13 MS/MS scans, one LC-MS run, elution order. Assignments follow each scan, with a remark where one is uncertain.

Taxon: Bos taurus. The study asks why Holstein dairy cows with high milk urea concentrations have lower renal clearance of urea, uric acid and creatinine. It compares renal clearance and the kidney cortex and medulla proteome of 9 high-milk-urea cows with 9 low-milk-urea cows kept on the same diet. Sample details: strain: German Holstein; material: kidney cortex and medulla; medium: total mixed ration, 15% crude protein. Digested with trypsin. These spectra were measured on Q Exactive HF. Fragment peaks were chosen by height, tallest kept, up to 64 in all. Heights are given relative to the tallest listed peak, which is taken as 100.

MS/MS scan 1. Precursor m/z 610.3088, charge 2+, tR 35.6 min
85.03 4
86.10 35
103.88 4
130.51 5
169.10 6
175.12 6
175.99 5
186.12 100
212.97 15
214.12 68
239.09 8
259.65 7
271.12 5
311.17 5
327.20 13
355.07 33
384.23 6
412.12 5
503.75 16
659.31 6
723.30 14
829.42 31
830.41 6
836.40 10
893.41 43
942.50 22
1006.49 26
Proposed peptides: {"NVIGLQM(ox)GTN(deam)R": "65%", "NVIGLQ(deam)M(ox)GTNR": "30%"}
The fragments leave the site open.
What each peak is for the first candidate: 86.10 (Imm-L/I); 175.12 (y1); 186.12 (a2); 214.12 (b2); 327.20 (b3); 384.23 (b4); 503.75 (y9²⁺); 723.30 (y6); 829.42 (b8); 836.40 (y7); 893.41 (y8); 942.50 (y9-CH4SO); 1006.49 (y9)

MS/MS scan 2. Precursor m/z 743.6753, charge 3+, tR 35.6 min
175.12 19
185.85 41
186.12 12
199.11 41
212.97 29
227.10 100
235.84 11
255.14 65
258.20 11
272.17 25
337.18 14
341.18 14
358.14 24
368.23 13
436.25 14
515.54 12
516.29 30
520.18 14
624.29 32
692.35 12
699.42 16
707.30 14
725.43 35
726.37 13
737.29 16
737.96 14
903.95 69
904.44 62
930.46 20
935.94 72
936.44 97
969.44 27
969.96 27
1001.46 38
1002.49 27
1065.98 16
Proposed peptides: {"PEMPENM(ox)EQEEVNIPNRR selected as M+1": "85%", "another sequence or form": "15%"}
PTMs: oxidation on M7 | Calculated mass: 2226.9998 Da | Backbone bonds with an ion: 5 of 17 | Residues whose order the peaks leave open: P4-M7, E8-R17
What each peak is: 175.12 (y1); 199.11 (a2); 227.10 (b2); 358.14 (b3); 692.35 (y11²⁺); 903.95 (y15-CH4SO²⁺); 935.94 (y15²⁺); 936.44 (y15²⁺ M+1); 1001.46 (y16²⁺); 1065.98 (y17²⁺)

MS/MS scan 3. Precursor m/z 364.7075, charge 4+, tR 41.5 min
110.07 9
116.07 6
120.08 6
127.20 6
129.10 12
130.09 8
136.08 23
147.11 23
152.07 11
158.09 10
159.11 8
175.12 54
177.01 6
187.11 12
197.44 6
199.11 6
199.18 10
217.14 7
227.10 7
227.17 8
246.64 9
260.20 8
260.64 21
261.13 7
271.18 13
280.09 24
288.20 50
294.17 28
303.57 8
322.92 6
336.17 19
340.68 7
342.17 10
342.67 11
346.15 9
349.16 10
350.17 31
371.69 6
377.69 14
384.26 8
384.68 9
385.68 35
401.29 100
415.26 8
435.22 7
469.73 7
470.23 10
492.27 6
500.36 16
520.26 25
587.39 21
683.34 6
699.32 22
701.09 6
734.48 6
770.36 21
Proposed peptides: no confident match

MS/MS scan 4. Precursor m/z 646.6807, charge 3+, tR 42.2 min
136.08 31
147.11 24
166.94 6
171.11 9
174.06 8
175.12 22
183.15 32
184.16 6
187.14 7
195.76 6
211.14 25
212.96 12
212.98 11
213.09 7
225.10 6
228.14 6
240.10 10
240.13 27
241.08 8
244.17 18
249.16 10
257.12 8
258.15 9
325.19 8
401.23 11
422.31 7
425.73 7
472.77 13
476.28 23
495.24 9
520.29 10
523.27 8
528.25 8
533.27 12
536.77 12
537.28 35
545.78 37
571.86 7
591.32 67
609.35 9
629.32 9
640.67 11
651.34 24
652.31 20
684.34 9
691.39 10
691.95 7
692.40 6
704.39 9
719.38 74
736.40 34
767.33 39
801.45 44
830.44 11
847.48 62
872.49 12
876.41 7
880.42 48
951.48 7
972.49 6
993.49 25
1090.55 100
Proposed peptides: {"RYLSAQKPLLDDSQFR selected as M+1": "99%"}
PTMs: none | Calculated mass: 1936.0167 Da | Backbone bonds with an ion: 10 of 15 | Residues whose order the peaks leave open: R1-S4, S13-F15
What each peak is: 136.08 (Imm-Y); 175.12 (y1); 183.15 (internal PL-CO); 211.14 (internal PL); 472.77 (b8²⁺); 520.29 (b4); 537.28 (y4); 545.78 (y9²⁺); 591.32 (b5); 640.67 (parent-NH3³⁺); 652.31 (y5); 691.39 (a6); 719.38 (b6); 767.33 (y6); 830.44 (b7-NH3); 847.48 (b7); 880.42 (y7); 993.49 (y8); 1090.55 (y9)

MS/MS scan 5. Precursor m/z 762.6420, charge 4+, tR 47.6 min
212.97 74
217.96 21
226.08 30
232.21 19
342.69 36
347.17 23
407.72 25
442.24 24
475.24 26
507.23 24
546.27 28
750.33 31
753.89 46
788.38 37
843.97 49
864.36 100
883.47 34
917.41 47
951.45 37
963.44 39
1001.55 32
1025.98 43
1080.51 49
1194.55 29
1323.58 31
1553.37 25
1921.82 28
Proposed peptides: {"RLSGAQAQALGLVNHAVAQNEEGNAAYHR selected as M+2": "85%", "another sequence or form": "15%"}
PTMs: none | Calculated mass: 3044.5289 Da | Backbone bonds with an ion: 7 of 28 | Residues whose order the peaks leave open: R1-A7, Q8-A9, L10-V17, A18-E21, G23-A25, Y27-R29
What each peak is: 342.69 (b7²⁺); 442.24 (b9²⁺); 475.24 (y3); 546.27 (y4); 788.38 (y7); 843.97 (b17²⁺); 883.47 (b9); 917.41 (y8)

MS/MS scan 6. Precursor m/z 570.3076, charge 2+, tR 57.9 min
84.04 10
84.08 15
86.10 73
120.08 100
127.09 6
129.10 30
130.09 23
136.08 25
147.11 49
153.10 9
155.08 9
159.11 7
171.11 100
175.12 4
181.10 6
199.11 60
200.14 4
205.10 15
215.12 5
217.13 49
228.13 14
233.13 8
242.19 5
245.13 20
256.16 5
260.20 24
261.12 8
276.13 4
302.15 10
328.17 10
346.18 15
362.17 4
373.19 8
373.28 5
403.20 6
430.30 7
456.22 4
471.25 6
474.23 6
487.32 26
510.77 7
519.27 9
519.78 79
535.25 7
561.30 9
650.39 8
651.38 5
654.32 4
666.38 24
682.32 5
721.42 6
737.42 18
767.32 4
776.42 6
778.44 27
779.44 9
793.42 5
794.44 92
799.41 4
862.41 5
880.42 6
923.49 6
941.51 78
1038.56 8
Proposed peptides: unknown

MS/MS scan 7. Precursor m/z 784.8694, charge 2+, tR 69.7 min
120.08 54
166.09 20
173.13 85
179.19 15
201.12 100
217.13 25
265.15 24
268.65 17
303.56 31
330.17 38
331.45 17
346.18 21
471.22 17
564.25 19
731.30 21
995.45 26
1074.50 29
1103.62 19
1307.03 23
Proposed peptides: {"TVEPFPEGTQM(ox)AVF": "85%", "another sequence or form": "15%"}
PTMs: oxidation on M11 | Calculated mass: 1567.7228 Da | Backbone bonds with an ion: 5 of 13 | Residues whose order the peaks leave open: T1-V2, P4-F5, P6-A12
What each peak is: 120.08 (Imm-F); 166.09 (y1); 173.13 (a2); 201.12 (b2); 265.15 (y2); 330.17 (b3); 471.22 (internal EPFP); 995.45 (y9)

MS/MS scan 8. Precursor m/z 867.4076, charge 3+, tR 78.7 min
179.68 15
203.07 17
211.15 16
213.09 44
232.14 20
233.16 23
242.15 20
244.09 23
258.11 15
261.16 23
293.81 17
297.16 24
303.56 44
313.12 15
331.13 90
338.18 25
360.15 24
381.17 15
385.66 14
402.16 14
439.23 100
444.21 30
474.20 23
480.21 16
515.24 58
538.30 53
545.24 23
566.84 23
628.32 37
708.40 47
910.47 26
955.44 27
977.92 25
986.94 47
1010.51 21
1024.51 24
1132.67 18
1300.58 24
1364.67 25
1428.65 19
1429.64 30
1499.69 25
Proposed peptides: {"SDQIALPDFNAGAM(ox)ENW(ox)GLVTYR": "90%"}
PTMs: oxidation on M14 and oxidation on W17 | Calculated mass: 2599.2013 Da | Backbone bonds with an ion: 14 of 22 | Residues whose order the peaks leave open: S1-D2, P7-N10, G12-A13, M14-E15, G18-L19, Y22-R23
What each peak is: 203.07 (b2); 213.09 (internal PD); 242.15 (internal QI); 244.09 (internal DQ); 313.12 (b3-H2O); 331.13 (b3); 338.18 (y2); 360.15 (internal PDF); 439.23 (y3); 444.21 (b4); 474.20 (internal PDFN); 515.24 (b5); 538.30 (y4); 708.40 (y6); 910.47 (y7); 986.94 (y17²⁺); 1024.51 (y8); 1300.58 (y10); 1428.65 (y12); 1429.64 (b14-H2O); 1499.69 (y13)

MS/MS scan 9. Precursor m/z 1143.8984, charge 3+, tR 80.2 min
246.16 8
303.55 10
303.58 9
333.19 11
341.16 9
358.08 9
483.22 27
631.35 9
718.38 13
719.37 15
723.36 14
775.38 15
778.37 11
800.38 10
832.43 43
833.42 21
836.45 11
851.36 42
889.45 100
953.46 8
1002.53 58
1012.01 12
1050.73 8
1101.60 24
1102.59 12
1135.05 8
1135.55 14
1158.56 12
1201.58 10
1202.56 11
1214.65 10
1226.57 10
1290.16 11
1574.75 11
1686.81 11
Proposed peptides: {"QEPQPPC(pam)PPLSAGAEISYDYLVIGGGSGGLASAR selected as M+1": "90%"}
PTMs: propionamide on C7 | Calculated mass: 3427.6718 Da | Backbone bonds with an ion: 12 of 33 | Residues whose order the peaks leave open: Q1-Q4, P5-C7, P8-L10, S11-I16, S17-L21, G28-A31, A33-R34
What each peak is: 246.16 (y2); 333.19 (y3); 483.22 (b4); 631.35 (y7); 718.38 (y8); 832.43 (y10); 851.36 (b7); 889.45 (y11); 1002.53 (y12); 1101.60 (y13); 1158.56 (b10); 1686.81 (b16)

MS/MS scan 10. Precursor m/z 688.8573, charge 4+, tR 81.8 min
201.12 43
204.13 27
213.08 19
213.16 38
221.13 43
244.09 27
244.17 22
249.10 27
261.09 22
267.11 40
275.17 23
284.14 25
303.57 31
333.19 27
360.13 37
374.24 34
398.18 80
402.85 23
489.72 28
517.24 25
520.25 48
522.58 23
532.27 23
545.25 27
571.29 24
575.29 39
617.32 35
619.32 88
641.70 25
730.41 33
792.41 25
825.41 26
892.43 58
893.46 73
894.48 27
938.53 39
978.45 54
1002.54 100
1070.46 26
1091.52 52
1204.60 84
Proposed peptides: {"HEPVGVC(pam)GQIIPWNFPLLM(ox)QAWK selected as M+2": "85%", "another sequence or form": "15%"}
PTMs: propionamide on C7 and oxidation on M19 | Calculated mass: 2749.3873 Da | Backbone bonds with an ion: 9 of 22 | Residues whose order the peaks leave open: H1-E2, P3-G5, C7-Q9, P12-F15, P16-L17, L18-A21, W22-K23
What each peak is: 249.10 (b2-H2O); 267.11 (b2); 333.19 (y2); 360.13 (internal C(pam)GQ); 398.18 (internal PWN); 489.72 (b9²⁺); 520.25 (b5); 545.25 (internal PWNF); 619.32 (b6); 792.41 (y6); 978.45 (b9); 1002.54 (y8); 1091.52 (b10); 1204.60 (b11)

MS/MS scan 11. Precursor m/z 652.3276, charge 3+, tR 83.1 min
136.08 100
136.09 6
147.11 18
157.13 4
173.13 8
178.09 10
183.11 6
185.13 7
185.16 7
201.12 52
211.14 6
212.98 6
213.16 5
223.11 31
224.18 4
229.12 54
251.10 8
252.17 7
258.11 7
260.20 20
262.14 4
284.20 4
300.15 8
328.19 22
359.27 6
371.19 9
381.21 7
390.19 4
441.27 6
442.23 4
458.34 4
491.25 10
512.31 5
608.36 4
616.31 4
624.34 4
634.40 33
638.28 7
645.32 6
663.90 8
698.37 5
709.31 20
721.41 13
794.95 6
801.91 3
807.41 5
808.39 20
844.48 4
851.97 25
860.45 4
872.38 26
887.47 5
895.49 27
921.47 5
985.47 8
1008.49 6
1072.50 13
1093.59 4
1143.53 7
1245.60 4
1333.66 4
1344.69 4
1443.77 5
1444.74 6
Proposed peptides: {"DLVLAADLASLYAM(ox)TQDK selected as M+1": "90%"}
PTMs: oxidation on M14 | Calculated mass: 1952.9765 Da | Backbone bonds with an ion: 15 of 17 | Residues whose order the peaks leave open: D1-L2, A6-D7
What each peak is: 136.08 (Imm-Y); 147.11 (y1); 157.13 (internal LA-CO); 185.13 (internal LA); 185.16 (internal LV-CO); 201.12 (a2); 213.16 (internal LV); 229.12 (b2); 258.11 (internal AAD); 262.14 (y2); 284.20 (internal VLA); 300.15 (internal ADL); 328.19 (b3); 371.19 (internal LAAD); 390.19 (y3); 441.27 (b4); 491.25 (y4); 512.31 (b5); 638.28 (y5); 645.32 (y6-CH4SO); 698.37 (b7); 709.31 (y6); 872.38 (y7); 921.47 (y8-CH4SO); 985.47 (y8); 1072.50 (y9); 1143.53 (y10)

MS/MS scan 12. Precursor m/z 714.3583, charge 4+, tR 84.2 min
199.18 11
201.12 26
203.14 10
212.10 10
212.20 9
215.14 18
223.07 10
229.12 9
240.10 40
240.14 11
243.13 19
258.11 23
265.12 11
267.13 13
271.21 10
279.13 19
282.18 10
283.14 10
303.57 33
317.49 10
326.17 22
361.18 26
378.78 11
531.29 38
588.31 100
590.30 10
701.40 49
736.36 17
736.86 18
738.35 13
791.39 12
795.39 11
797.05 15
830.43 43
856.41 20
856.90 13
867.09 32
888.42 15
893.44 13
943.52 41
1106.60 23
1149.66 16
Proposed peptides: {"EIPLDKEM(ox)QDAFQNAYLELGGLGER selected as M+2": "80%", "another sequence or form": "20%"}
What each peak is: 201.12 (internal LD-CO); 215.14 (a2); 229.12 (internal LD); 243.13 (b2); 326.17 (internal PLD); 361.18 (y3); 531.29 (y5); 588.31 (y6); 701.40 (y7); 830.43 (y8); 943.52 (y9); 1106.60 (y10)

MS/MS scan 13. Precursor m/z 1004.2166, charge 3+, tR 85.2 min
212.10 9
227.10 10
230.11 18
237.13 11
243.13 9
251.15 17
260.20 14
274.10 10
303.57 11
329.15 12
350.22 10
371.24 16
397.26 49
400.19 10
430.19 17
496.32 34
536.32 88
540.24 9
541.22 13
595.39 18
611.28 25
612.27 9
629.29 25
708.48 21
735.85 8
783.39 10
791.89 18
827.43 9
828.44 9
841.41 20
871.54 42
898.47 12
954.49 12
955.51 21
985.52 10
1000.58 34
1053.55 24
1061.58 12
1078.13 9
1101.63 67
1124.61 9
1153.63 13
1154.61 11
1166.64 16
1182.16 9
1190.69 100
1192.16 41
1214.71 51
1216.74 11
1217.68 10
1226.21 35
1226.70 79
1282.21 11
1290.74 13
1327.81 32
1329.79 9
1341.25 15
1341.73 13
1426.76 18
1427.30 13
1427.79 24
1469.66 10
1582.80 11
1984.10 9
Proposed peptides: {"GVGDTQAPEIDRTELVLLTEYLVVHLK selected as M+2": "99%"}
PTMs: none | Calculated mass: 3007.6230 Da | Backbone bonds with an ion: 17 of 26 | Residues whose order the peaks leave open: G1-V2, G3-D4, P8-E14, L26-K27
What each peak is: 212.10 (internal TQ-H2O); 227.10 (internal PE); 230.11 (internal TQ); 237.13 (internal VH); 243.13 (internal EI); 251.15 (internal HL); 260.20 (y2); 274.10 (internal GDT); 329.15 (b4); 350.22 (internal VHL); 397.26 (y3); 430.19 (b5); 496.32 (y4); 540.24 (b6-H2O); 541.22 (b6-NH3); 595.39 (y5); 611.28 (b7-H2O); 612.27 (b7-NH3); 629.29 (b7); 708.48 (y6); 783.39 (b15-NH3²⁺); 791.89 (b15²⁺); 841.41 (b16²⁺); 871.54 (y7); 954.49 (b18²⁺); 1000.58 (y8); 1101.63 (y9); 1182.16 (y20-NH3²⁺); 1190.69 (y20²⁺); 1214.71 (y10); 1217.68 (y21-NH3²⁺); 1226.21 (y21²⁺); 1226.70 (y21²⁺ M+1); 1327.81 (y11); 1426.76 (y25²⁺); 1469.66 (b14)